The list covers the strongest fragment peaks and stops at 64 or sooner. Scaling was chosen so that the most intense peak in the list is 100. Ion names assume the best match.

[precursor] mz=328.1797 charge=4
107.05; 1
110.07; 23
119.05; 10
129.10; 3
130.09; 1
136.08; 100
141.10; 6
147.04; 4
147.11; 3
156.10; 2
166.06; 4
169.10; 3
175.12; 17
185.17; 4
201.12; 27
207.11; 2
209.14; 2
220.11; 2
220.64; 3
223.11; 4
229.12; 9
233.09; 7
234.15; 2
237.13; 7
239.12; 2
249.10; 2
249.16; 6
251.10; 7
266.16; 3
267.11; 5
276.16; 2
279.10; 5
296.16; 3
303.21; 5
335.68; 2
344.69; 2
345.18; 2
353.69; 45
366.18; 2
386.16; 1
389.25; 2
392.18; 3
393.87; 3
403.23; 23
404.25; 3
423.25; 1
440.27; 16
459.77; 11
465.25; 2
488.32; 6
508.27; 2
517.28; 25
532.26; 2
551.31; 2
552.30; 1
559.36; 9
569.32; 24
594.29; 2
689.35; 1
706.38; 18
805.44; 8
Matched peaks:
- 136.08: immonium Y
- 353.69: y5++
- 201.12: DI-CO internal
- 517.28: y8++
- 569.32: y4
- 110.07: immonium H
- 403.23: y6++
- 706.38: y5
- 175.12: y1
- 440.27: y3
- 459.77: y7++
- 229.12: DI internal
- 805.44: y6
- 237.13: VH internal
- 251.10: YD-CO internal
- 249.16: a2
- 279.10: YD internal
- 303.21: y2
- 267.11: HE internal
- 392.18: b3
- 220.64: y3++
- 266.16: HK internal
- 366.18: VHE internal
- 276.16: y4-H2O++
- 239.12: HE-CO internal
- 508.27: y8-H2O++
- 344.69: y5-H2O++
- 532.26: HEHK internal
- 345.18: y5-NH3++
- 551.31: y4-H2O
- 249.10: HE-H2O internal
- 209.14: VH-CO internal
- 689.35: y5-NH3
- 423.25: y3-NH3
Leading candidate: LYDIVHEHKR, 90%
Elemental formula: C59H92N18O16; Theoretical neutral mass: 1308.6939 Da; Error: -3.2 ppm; Explained intensity: 82%; Bond coverage: 8 of 9; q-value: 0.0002; Order taken from the database: L1-Y2

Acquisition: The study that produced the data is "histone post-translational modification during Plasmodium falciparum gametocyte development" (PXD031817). The material is from Plasmodium falciparum 3D7. The study characterizes histone post-translational modifications in Plasmodium falciparum gametocytes across development. Histones were extracted from early (day 4, stage II), middle (day 8, stage III-IV) and late (day 12, stage V) gametocytes and analysed by mass spectrometry. Sample conditions: strain: 3D7; material: gametocytes; extract: acid-extracted histones, in-gel digest. For digestion, trypsin was used. Instrument = Q Exactive Plus.